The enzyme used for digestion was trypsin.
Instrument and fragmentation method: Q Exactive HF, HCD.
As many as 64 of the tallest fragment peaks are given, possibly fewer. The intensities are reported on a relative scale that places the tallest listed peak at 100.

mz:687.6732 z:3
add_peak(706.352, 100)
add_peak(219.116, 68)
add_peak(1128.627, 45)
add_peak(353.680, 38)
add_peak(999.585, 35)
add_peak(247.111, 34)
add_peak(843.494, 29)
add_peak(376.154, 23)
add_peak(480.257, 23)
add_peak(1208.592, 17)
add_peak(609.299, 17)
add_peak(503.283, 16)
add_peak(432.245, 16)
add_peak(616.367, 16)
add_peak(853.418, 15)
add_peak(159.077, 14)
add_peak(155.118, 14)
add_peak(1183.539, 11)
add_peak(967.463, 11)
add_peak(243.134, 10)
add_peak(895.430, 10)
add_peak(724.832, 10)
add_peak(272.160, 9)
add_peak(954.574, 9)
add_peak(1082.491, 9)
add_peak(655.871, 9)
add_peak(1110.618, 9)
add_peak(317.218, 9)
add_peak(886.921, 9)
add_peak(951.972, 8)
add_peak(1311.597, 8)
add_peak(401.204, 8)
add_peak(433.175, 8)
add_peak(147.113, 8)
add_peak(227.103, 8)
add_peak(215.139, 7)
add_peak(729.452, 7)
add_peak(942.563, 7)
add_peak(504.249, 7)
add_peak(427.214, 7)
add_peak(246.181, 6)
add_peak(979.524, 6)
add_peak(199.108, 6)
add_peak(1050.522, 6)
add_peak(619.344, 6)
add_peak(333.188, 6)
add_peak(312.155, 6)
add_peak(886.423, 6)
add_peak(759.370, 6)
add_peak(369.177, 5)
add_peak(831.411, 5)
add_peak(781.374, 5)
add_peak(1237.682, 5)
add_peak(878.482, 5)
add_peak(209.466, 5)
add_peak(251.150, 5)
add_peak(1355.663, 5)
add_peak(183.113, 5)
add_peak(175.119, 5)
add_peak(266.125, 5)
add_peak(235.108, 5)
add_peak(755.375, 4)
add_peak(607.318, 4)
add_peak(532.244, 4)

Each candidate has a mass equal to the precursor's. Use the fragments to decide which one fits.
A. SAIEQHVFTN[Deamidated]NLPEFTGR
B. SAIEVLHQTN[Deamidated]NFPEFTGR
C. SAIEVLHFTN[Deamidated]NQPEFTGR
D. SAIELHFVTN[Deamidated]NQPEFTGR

Result: B, SAIEVLHQTN[Deamidated]NFPEFTGR. Number of matched b and y ions: 12 for A, 22 for B, 16 for C and 13 for D.

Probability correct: 0.90
Next best: SAIEVLHQTNN[Deamidated]FPEFTGR [0.10]
Assigned peaks for the first candidate:
706.35: y6
353.68: y6^2+
480.26: y4
1208.59: b11
609.30: y5
853.42: y7
159.08: b2
1183.54: y10
967.46: y8
243.13: IE internal
895.43: y15^2+
724.83: y12^2+
272.16: b3
1082.49: y9
886.92: y15-NH3^2+
951.97: y16^2+
1311.60: y11
401.20: b4
227.10: PE internal
215.14: IE-CO internal
427.21: y7^2+
979.52: b9
199.11: PE-CO internal
333.19: y3
886.42: y15-H2O^2+
781.37: y13^2+
251.15: LH internal
1355.66: b12
175.12: y1
266.13: HQ internal
532.24: PEFTG internal